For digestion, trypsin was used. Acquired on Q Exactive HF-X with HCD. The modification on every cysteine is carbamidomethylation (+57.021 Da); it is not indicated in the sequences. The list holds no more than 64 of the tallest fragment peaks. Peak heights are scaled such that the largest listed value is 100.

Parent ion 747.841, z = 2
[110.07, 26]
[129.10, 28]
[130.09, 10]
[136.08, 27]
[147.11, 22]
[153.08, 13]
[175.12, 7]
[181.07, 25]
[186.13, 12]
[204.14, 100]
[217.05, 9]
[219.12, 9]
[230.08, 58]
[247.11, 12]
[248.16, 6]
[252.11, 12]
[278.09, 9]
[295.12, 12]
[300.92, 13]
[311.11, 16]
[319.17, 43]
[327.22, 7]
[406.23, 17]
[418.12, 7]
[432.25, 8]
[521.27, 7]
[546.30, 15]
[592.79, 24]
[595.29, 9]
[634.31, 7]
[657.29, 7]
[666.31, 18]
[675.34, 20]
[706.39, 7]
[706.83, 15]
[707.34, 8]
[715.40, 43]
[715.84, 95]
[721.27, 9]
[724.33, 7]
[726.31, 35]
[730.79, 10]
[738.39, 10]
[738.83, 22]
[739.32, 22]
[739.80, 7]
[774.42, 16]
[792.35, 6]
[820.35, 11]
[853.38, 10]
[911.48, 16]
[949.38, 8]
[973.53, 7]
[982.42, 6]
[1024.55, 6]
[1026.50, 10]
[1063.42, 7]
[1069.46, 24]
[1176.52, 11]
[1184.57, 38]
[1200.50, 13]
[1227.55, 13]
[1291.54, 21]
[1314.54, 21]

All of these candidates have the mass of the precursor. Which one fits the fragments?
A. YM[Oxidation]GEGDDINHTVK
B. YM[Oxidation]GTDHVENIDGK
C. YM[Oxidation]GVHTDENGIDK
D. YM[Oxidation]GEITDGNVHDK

Best fit: B

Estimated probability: 99%
Peaks accounted for: 204.14: y2, 715.84: precursor-CH4SO++, 319.17: y3, 1184.57: y11, 129.10: y1-H2O, 136.08: imm. Y, 110.07: imm. H, 592.79: y11++, 147.11: y1, 738.83: precursor-H2O++, 1291.54: b11, 675.34: y6, 666.31: y12++, 311.11: b2, 774.42: y7, 911.48: y8, 546.30: y5, 1227.55: b11-CH4SO, 186.13: y2-H2O, 247.11: b2-CH4SO, 1176.52: b10, 820.35: b7, 1026.50: y9, 130.09: y1-NH3, 721.27: b6, 949.38: b8, 432.25: y4, 634.31: y12-CH4SO++, 1063.42: b9, 792.35: a7